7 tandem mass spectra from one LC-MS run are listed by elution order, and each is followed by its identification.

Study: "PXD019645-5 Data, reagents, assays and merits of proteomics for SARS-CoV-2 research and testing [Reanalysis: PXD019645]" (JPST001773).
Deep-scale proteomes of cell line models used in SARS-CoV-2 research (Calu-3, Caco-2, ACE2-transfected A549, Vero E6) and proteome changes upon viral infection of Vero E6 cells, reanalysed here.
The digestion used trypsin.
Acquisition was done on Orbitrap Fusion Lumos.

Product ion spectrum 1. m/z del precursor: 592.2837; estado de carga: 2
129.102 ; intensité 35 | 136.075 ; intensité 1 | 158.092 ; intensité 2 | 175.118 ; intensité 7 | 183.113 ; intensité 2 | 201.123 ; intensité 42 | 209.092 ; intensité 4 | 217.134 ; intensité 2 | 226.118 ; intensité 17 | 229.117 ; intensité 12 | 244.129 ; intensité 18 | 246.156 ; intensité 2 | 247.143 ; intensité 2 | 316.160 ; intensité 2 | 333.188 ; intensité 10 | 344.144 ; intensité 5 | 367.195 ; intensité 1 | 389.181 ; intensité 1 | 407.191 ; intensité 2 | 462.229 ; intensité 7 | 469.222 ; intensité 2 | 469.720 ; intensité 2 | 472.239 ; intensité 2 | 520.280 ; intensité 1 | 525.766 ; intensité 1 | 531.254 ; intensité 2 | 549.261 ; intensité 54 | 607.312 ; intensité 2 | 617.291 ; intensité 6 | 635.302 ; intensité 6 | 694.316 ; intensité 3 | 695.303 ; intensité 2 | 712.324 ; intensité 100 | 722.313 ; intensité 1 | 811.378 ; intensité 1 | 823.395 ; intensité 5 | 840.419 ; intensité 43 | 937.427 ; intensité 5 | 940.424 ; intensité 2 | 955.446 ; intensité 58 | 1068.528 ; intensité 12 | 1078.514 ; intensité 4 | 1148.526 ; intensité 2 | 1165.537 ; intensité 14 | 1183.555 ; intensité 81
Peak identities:
* 136.075 = immonium Y
* 158.092 = y1-NH3
* 175.118 = y1
* 201.123 = a2
* 229.117 = b2
* 244.129 = int(DK)
* 246.156 = y2
* 316.160 = y3-NH3
* 333.188 = y3
* 344.144 = b3
* 407.191 = int(DKY)
* 462.229 = y4
* 469.222 = y8-H2O++
* 469.720 = y8-H2O++ 13C
* 472.239 = b4
* 525.766 = y9-H2O++
* 531.254 = y5-H2O
* 549.261 = y5
* 607.312 = a5
* 617.291 = b5-H2O
* 635.302 = b5
* 694.316 = y6-H2O
* 695.303 = y6-NH3
* 712.324 = y6
* 823.395 = y7-NH3
* 840.419 = y7
* 937.427 = y8-H2O
* 955.446 = y8
* 1068.528 = y9
* 1183.555 = prec
Interpretation: DLDKYSESAR (secure)

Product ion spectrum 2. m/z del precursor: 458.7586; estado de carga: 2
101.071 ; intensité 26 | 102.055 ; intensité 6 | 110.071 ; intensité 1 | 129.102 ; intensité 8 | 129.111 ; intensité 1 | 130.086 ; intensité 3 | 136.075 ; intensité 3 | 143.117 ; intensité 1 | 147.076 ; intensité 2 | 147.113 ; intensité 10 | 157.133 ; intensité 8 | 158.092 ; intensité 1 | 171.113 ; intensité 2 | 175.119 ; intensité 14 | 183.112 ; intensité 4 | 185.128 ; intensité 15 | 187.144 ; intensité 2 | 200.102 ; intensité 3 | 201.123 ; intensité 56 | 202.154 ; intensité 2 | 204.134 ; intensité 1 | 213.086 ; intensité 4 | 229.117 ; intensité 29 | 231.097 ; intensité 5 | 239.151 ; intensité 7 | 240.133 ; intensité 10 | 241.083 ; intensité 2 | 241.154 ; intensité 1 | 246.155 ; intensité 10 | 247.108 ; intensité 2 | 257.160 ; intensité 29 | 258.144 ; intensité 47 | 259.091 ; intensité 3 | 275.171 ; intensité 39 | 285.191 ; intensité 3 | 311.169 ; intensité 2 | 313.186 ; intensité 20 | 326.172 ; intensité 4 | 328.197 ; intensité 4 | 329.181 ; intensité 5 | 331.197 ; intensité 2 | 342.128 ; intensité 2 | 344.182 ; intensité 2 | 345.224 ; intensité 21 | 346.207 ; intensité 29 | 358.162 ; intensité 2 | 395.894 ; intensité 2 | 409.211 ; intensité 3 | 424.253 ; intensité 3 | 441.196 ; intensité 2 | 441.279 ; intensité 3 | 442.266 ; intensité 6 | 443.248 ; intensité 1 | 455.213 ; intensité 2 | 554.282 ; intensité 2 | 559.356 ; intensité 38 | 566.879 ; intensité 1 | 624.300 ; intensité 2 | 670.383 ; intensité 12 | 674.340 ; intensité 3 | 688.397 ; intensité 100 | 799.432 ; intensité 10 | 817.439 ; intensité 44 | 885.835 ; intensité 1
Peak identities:
* 102.055 = immonium E
* 143.117 = int(AV-CO)
* 157.133 = int(IA-CO)
* 158.092 = y1-NH3
* 171.113 = int(AV)
* 175.119 = y1
* 185.128 = int(IA)
* 201.123 = a2
* 213.086 = int(ET-H2O)
* 229.117 = b2
* 231.097 = int(ET)
* 241.083 = int(EE-H2O)
* 257.160 = y2-NH3
* 259.091 = int(EE)
* 326.172 = int(ETI-H2O)
* 328.197 = y3-NH3
* 344.182 = int(ETI)
* 345.224 = y3
* 358.162 = b3
* 441.196 = b4-H2O
* 441.279 = y4-NH3
* 554.282 = b5-H2O
* 559.356 = y5
* 670.383 = y6-H2O
* 688.397 = y6
* 799.432 = y7-H2O
* 817.439 = y7
Interpretation: VEETIAVR (probable)

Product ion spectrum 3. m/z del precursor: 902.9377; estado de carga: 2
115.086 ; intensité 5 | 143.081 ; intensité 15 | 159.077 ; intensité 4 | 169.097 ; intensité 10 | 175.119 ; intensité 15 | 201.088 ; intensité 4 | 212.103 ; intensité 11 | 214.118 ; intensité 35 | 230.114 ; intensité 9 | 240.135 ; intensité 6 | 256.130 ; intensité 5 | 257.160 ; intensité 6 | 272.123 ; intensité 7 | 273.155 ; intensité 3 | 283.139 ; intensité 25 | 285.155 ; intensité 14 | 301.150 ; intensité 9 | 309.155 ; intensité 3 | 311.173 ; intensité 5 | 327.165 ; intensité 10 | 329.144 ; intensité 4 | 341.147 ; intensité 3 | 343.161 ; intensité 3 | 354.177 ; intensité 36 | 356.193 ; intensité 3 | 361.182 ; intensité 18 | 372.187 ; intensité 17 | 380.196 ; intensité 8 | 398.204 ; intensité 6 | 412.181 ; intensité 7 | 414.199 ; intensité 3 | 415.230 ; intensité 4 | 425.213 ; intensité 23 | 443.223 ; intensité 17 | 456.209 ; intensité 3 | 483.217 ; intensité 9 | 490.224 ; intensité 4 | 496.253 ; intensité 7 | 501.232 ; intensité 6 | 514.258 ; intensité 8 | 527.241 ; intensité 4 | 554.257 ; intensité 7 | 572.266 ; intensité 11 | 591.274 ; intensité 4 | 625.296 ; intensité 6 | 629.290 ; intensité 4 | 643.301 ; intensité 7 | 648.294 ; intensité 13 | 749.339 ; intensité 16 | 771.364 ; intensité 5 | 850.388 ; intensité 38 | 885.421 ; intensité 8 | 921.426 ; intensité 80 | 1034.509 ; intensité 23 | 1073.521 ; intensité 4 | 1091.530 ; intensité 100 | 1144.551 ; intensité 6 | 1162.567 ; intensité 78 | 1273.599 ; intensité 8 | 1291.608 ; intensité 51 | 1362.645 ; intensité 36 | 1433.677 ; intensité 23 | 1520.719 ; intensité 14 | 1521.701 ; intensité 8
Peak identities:
* 115.086 = a2
* 143.081 = b2
* 159.077 = int(AS)
* 175.119 = y1
* 201.088 = int(AE)
* 212.103 = int(AAS-H2O)
* 214.118 = b3
* 230.114 = int(AAS)
* 257.160 = a4
* 272.123 = int(AAE)
* 285.155 = b4
* 301.150 = int(AAAS)
* 329.144 = int(AEAG)
* 343.161 = int(AAEA)
* 354.177 = b5-H2O
* 361.182 = y3
* 372.187 = b5
* 415.230 = a6
* 425.213 = b6-H2O
* 443.223 = b6
* 490.224 = y4
* 496.253 = b7-H2O
* 514.258 = b7
* 591.274 = y5
* 625.296 = b8-H2O
* 643.301 = b8
* 648.294 = y6
* 749.339 = y7
* 771.364 = b10
* 850.388 = y8
* 921.426 = y9
* 1034.509 = y10
* 1073.521 = y11-H2O
* 1091.530 = y11
* 1144.551 = y12-H2O
* 1162.567 = y12
* 1273.599 = y13-H2O
* 1291.608 = y13
* 1362.645 = y14
* 1433.677 = y15
* 1520.719 = y16
Interpretation: AAAASAAEAGIATTGTEGER (secure)

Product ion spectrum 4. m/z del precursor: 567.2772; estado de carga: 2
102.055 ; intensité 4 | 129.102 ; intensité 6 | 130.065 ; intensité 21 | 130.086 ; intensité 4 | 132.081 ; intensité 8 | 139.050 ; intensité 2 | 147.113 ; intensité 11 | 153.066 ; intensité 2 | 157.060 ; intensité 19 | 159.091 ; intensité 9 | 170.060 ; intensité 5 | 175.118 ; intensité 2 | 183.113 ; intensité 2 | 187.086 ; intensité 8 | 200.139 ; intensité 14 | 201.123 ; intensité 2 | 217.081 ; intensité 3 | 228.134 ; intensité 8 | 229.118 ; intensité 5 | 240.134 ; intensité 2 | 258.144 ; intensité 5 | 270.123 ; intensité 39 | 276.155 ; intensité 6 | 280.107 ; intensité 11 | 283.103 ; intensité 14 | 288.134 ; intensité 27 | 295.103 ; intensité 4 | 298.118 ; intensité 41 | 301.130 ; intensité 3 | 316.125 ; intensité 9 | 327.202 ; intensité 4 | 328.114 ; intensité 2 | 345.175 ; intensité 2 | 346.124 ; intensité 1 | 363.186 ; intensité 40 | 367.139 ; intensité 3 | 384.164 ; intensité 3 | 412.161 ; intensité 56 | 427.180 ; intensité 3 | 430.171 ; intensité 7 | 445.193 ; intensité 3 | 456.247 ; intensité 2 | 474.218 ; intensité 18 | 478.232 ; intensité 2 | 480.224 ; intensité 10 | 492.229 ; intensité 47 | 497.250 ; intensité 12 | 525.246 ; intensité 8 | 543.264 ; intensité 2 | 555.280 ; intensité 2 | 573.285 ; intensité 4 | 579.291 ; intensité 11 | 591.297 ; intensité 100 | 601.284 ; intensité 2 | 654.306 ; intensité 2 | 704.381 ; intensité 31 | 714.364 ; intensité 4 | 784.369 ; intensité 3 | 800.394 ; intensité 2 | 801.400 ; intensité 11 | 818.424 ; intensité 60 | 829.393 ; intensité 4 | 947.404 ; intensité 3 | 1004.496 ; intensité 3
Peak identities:
* 102.055 = a1
* 129.102 = y1-H2O
* 130.086 = y1-NH3
* 147.113 = y1
* 159.091 = immonium W
* 200.139 = int(NI-CO)
* 201.123 = int(VE-CO)
* 217.081 = int(ES)
* 228.134 = int(NI)
* 229.118 = int(VE)
* 258.144 = y2-H2O
* 276.155 = y2
* 288.134 = a2
* 298.118 = b2-H2O
* 301.130 = int(WN)
* 316.125 = b2
* 327.202 = int(NIV)
* 328.114 = int(ESE-H2O)
* 345.175 = y3-H2O
* 346.124 = int(ESE)
* 363.186 = y3
* 412.161 = b3-H2O
* 430.171 = b3
* 445.193 = int(VESE)
* 456.247 = int(NIVE)
* 474.218 = y4-H2O
* 492.229 = y4
* 525.246 = b4-H2O
* 573.285 = y5-H2O
* 591.297 = y5
* 704.381 = y6
* 801.400 = y7-NH3
* 818.424 = y7
* 1004.496 = y8
Interpretation: EWNIVESEK (secure)

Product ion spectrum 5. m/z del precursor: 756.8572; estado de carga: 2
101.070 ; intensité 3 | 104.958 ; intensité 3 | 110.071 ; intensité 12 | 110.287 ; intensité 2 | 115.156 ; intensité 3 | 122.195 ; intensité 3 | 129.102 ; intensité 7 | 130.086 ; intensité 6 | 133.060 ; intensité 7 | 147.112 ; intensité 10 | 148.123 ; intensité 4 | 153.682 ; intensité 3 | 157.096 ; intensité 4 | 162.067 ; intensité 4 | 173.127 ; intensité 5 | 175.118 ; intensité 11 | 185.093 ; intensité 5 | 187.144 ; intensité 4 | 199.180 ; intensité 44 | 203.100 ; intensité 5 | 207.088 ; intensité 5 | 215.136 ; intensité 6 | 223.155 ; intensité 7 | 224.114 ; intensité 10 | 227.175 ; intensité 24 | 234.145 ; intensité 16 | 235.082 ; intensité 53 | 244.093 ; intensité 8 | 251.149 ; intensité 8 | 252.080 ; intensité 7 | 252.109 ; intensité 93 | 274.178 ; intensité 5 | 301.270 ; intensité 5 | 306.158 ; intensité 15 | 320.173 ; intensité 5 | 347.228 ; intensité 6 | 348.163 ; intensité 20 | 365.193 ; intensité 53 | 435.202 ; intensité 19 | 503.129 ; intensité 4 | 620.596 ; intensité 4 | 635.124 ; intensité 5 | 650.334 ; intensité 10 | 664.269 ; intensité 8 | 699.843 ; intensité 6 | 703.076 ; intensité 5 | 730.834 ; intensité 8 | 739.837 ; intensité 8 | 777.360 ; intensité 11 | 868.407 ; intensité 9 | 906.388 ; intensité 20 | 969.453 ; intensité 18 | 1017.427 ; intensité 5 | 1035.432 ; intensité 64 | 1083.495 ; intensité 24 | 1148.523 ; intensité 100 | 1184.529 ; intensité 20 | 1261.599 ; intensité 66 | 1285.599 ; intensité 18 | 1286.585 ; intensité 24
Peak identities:
* 110.071 = immonium H
* 175.118 = y1
* 199.180 = int(LI-CO)
* 223.155 = int(HL-CO)
* 224.114 = a2
* 227.175 = int(LI)
* 235.082 = b2-NH3
* 251.149 = int(HL)
* 252.109 = b2
* 306.158 = y2
* 348.163 = b3-NH3
* 365.193 = b3
* 435.202 = y3
* 664.269 = y5
* 699.843 = y11++
* 777.360 = y6
* 906.388 = y7
* 1017.427 = y8-H2O
* 1035.432 = y8
* 1148.523 = y9
* 1261.599 = y10
Interpretation: NHLIEEINDEMR (secure)

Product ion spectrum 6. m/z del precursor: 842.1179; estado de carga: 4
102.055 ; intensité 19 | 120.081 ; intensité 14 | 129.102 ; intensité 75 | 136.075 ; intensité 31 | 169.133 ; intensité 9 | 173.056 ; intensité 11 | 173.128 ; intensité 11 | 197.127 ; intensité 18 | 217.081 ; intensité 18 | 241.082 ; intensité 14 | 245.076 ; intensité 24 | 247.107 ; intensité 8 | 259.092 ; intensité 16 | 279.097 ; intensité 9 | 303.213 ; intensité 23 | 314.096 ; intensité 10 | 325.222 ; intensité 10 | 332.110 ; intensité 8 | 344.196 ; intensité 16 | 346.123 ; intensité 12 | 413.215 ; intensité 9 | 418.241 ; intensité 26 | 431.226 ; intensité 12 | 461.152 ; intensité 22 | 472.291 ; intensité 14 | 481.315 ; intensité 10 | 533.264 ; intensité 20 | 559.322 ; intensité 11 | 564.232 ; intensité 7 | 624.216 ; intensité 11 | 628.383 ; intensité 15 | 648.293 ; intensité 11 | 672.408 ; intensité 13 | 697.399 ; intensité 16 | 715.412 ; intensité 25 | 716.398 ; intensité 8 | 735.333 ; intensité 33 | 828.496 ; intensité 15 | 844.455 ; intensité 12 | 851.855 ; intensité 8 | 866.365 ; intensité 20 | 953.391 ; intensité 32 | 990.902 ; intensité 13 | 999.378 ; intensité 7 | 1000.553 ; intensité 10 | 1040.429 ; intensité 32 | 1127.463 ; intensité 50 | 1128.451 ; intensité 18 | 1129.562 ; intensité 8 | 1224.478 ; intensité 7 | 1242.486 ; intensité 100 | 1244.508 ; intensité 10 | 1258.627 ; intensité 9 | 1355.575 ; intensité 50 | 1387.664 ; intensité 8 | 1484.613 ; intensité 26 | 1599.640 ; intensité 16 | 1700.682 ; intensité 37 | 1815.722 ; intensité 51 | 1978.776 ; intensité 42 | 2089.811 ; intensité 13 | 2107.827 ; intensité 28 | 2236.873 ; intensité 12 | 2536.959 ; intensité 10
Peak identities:
* 102.055 = immonium E
* 120.081 = immonium F
* 129.102 = a2
* 136.075 = immonium Y
* 169.133 = int(PV-CO)
* 173.056 = int(GD)
* 197.127 = int(PV)
* 217.081 = int(DT)
* 241.082 = int(EE-H2O)
* 245.076 = int(DE)
* 259.092 = int(EE)
* 279.097 = int(YD)
* 303.213 = y2
* 314.096 = int(DTD-H2O)
* 325.222 = int(VKP)
* 332.110 = int(DTD)
* 344.196 = int(PVF)
* 346.123 = int(TDE)
* 418.241 = y3
* 431.226 = int(PVFS)
* 461.152 = int(DTDE)
* 472.291 = int(KPVF)
* 481.315 = b5
* 533.264 = y4
* 564.232 = y10++
* 628.383 = b6
* 648.293 = y5
* 697.399 = b7-H2O
* 715.412 = b7
* 735.333 = y6
* 828.496 = b8
* 866.365 = y7
* 953.391 = y8
* 1000.553 = b10
* 1040.429 = y9
* 1127.463 = y10
* 1224.478 = y11-H2O
* 1242.486 = y11
* 1258.627 = b12
* 1355.575 = y12
* 1387.664 = b13
* 1484.613 = y13
* 1599.640 = y14
* 1700.682 = y15
* 1815.722 = y16
* 1978.776 = y17
* 2089.811 = y18-H2O
* 2107.827 = y18
* 2236.873 = y19
Interpretation: GVKPVFSIGDEEEYDTDEIDSSSMSDDDRK (secure)

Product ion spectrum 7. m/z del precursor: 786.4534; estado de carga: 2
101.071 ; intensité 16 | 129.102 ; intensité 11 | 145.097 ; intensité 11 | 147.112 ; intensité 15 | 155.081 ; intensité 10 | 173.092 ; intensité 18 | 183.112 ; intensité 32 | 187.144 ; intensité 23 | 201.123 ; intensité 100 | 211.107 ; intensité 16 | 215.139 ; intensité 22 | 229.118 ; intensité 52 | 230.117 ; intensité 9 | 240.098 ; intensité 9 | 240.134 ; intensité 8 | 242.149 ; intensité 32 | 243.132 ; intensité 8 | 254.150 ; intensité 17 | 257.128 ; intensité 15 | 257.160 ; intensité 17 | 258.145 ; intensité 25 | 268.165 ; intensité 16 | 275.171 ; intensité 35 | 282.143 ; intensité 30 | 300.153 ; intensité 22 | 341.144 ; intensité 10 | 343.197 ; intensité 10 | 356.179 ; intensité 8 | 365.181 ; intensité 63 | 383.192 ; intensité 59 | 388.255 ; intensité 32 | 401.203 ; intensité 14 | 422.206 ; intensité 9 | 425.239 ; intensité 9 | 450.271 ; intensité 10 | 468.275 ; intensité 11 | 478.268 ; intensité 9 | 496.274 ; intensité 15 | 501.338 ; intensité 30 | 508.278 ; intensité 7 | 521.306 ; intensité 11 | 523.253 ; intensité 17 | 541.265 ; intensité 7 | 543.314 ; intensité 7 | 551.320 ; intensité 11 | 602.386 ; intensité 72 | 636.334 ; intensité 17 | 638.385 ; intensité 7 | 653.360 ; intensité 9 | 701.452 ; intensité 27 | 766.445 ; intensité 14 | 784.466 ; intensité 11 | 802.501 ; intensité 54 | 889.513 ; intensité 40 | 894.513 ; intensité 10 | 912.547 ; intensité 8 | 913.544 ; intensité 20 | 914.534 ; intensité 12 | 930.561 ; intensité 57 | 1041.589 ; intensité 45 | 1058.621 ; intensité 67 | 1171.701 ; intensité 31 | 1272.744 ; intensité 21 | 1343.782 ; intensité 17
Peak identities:
* 101.071 = immonium Q
* 129.102 = y1-H2O
* 145.097 = int(AT-CO)
* 147.112 = y1
* 155.081 = int(AT-H2O)
* 173.092 = int(AT)
* 187.144 = int(TL-CO)
* 201.123 = a2
* 211.107 = b2-H2O
* 215.139 = int(TL)
* 229.118 = b2
* 242.149 = int(LQ)
* 257.160 = y2-H2O
* 258.145 = y2-NH3
* 275.171 = y2
* 282.143 = b3-H2O
* 300.153 = b3
* 343.197 = int(TLQ)
* 383.192 = b4-H2O
* 388.255 = y3
* 401.203 = b4
* 496.274 = b5-H2O
* 501.338 = y4
* 521.306 = y9-NH3++
* 602.386 = y5
* 701.452 = y6
* 802.501 = y7
* 912.547 = y8-H2O
* 913.544 = y8-NH3
* 930.561 = y8
* 1041.589 = y9-NH3
* 1058.621 = y9
* 1171.701 = y10
* 1272.744 = y11
* 1343.782 = y12
Interpretation: EVATLQQTVTLLQK (secure)